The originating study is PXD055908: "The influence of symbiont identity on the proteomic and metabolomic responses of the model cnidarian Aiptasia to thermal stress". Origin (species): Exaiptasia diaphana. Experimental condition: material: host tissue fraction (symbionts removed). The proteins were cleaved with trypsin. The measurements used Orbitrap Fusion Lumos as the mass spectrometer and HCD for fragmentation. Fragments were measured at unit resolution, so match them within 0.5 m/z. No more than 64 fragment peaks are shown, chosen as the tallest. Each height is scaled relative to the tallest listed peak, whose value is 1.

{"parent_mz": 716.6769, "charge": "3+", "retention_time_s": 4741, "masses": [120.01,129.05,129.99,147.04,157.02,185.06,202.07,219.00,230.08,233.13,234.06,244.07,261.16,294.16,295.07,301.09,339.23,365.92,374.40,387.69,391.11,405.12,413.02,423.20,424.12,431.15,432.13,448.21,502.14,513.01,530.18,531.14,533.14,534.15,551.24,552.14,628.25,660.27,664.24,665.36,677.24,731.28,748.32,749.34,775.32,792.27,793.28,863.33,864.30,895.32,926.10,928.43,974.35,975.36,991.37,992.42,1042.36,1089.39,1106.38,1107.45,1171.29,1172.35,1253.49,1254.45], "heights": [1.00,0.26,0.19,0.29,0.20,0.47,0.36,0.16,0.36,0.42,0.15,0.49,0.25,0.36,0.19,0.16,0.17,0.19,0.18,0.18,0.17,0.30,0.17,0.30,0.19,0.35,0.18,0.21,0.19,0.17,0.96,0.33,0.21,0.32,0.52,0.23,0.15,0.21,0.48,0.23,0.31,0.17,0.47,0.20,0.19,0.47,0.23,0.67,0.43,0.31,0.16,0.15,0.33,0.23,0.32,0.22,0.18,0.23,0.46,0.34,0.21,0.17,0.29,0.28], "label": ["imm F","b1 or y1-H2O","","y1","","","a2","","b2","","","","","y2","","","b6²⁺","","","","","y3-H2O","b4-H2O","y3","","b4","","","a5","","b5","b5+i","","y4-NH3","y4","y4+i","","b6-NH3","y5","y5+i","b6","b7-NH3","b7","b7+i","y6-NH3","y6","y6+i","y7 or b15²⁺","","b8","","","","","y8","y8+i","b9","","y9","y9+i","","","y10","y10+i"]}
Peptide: [+57.0215]-ATSNVFAM[+15.9949]FDQAQIQEFK, probability 35%